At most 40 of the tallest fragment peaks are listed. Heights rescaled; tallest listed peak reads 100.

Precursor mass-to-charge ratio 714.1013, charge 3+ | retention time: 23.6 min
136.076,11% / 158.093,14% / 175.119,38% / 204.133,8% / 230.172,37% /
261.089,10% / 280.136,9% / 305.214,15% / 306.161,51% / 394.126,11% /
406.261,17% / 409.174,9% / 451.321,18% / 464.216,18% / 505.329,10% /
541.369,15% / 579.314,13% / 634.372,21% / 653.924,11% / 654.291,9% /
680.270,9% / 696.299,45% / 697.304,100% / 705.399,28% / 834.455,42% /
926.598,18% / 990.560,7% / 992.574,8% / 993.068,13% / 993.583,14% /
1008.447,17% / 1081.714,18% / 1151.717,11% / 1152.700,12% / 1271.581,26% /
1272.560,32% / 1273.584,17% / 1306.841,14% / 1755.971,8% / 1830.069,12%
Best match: [TMTpro]-TVEAEPQPTK[TMTpro]K[TMTpro]
Probability correct: 0.99
Runners-up: none in contention
Mods: a TMTpro tag on the N-terminus, a TMTpro tag on K10 and a TMTpro tag on K11
Monoisotopic mass: 2139.2721 Da
Error: +4.7 ppm
Matched intensity: 26%
Bond coverage: 7 of 10
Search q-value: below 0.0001
Protein: 1-phosphatidylinositol 3-phosphate 5-kinase (Pikfyve, Q9Z1T6)
Organism: Mus musculus
Measured neutral mass: 2139.282 Da
Order not fixed by the main ion series: P6-Q7, P8-K10
Fragment ions:
451.321  y1 +K[TMTpro]
1081.714  y4 +PTK[TMTpro]
541.369  y4(2+)
1306.841  y6 +PQ
653.924  y6(2+)
406.261  b1 +[TMTpro]-T
505.329  b2 +V
634.372  b3 +E
705.399  b4 +A
834.455  b5 +E
305.214  cleaved tag

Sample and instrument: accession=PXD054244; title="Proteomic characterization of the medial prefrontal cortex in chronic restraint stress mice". The sample derives from Mus musculus. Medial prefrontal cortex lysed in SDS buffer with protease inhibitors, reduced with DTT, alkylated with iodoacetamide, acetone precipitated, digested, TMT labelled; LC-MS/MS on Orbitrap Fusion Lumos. Conditions of this sample: material: medial prefrontal cortex. Proteins were proteolysed with trypsin. The instrument in this experiment was Orbitrap Fusion Lumos.